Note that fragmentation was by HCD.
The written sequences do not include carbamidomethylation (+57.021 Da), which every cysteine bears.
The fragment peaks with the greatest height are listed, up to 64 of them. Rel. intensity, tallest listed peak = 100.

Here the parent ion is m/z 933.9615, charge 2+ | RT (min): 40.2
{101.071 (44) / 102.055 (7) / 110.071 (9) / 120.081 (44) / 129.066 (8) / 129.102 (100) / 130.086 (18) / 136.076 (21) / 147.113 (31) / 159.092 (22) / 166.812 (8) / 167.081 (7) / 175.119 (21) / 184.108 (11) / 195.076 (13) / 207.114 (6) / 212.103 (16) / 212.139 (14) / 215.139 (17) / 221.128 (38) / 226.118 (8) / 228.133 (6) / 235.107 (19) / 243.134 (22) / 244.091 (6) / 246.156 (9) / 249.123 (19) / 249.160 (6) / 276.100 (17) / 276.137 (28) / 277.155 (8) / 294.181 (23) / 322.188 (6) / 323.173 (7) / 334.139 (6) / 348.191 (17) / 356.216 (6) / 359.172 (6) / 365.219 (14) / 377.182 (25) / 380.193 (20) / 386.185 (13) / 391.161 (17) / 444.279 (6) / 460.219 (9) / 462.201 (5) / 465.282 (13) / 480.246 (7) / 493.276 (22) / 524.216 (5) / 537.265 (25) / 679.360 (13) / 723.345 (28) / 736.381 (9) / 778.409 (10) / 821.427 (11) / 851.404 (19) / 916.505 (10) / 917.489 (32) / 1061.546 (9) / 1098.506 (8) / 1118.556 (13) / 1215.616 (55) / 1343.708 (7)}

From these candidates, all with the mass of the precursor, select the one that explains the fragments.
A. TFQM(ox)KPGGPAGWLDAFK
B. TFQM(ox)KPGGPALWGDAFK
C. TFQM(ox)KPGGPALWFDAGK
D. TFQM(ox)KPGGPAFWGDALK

Pick B, TFQM(ox)KPGGPALWGDAFK.

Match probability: 99%
Identified fragments: 129.102 is y1-18, 1215.616 is y12, 101.071 is imm. Q, 120.081 is imm. F, 221.128 is a2, 147.113 is y1, 723.345 is y6, 537.265 is y5, 377.182 is b3, 294.181 is y2, 493.276 is internal PGGPAL, 159.092 is imm. W, 380.193 is internal PGGPA, 249.123 is b2, 130.086 is y1-17, 348.191 is y3-17, 391.161 is internal GDAF, 212.103 is internal PGG, 365.219 is y3, 1118.556 is y11, 460.219 is b4-64, 1061.546 is y10, 277.155 is y2-17, 226.118 is internal GPA, 1343.708 is y13, 480.246 is y4, 359.172 is b3-18, 334.139 is internal DAF, 244.091 is internal GDA, 524.216 is b4